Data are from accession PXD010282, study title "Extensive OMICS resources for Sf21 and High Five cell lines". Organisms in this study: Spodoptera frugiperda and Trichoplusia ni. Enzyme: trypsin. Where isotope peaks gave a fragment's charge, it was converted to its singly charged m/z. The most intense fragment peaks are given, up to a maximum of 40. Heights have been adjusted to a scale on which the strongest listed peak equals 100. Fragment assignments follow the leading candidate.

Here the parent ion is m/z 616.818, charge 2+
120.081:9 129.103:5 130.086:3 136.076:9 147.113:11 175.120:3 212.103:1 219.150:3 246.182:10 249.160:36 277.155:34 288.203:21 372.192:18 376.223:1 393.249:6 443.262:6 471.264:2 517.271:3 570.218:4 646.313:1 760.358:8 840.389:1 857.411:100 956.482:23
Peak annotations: 136.076 imm(Y) | 175.120 y1 | 212.103 int(PN) | 249.160 a2 | 277.155 b2 | 288.203 y2 | 376.223 b3 | 517.271 y4 | 570.218 int(PNEND) | 646.313 y5 | 760.358 y6 | 840.389 y7-NH3 | 857.411 y7 | 956.482 y8
Candidate sequences:
1. YIVPNENDIR [confident]
Modifications: none; Molecular formula: C54H85N15O18; Calculated monoisotopic mass: 1231.6197 Da; Bonds covered: 7 of 9; Taxon: Trichoplusia ni; Residues whose order the peaks leave open: Y1-I2, N7-D8